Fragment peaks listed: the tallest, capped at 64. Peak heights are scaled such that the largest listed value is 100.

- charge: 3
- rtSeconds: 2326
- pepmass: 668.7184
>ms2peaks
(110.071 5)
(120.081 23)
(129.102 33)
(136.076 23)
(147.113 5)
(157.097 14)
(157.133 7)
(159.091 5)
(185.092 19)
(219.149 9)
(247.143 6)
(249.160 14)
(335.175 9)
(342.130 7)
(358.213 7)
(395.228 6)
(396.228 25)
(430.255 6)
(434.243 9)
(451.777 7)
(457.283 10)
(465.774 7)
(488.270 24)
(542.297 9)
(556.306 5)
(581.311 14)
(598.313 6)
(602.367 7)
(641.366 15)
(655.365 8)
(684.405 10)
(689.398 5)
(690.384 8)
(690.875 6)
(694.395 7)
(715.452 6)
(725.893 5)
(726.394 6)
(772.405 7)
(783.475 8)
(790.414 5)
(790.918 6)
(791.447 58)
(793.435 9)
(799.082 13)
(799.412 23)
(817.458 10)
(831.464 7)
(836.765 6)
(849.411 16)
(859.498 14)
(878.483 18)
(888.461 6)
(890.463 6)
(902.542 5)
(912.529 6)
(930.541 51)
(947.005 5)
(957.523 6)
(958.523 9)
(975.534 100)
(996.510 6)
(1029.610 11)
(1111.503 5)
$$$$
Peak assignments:
120.081,Imm-F
129.102,y1-H2O
147.113,y1
157.097,internal-PS-CO
185.092,internal-PS
219.149,a2
247.143,b2
335.175,y3
358.213,b3-NH3
395.228,internal-PSPL
396.228,y7++
430.255,b8++
434.243,y4
457.283,b4-NH3
465.774,b9++
488.270,y9++
542.297,internal-PSPLF
581.311,y5
602.367,b5
641.366,internal-PSPLFV
694.395,y6
715.452,b6
791.447,y7
859.498,b8
878.483,y8
902.542,a9
912.529,b9-H2O
930.541,b9
957.523,y9-H2O
975.534,y9
1029.610,b10
Peptide call: VFKVQISGAVPSPLFVMGK (99%)
Modified residues: none
Formula: C95H154N22O23S
Precursor mass error: +2.8 ppm
Intensity explained: 66%
From protein: Peptidase M60 domain-containing protein (Amuc_1514, B2ULE8)
Position in protein: 362-380
Species: Akkermansia muciniphila
Residues whose order the peaks leave open: V1-F2, K3-Q5, S7-G8, M17-G18

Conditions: The specimen is from Akkermansia muciniphila ATCC BAA-835. Sample details: strain: MucT (ATCC BAA-835); material: cells; medium: basal medium; treatment: vehicle control; time: 21 h. Proteins were cut into peptides with trypsin. The instrument was Orbitrap Exploris 480, and the fragmentation method was HCD.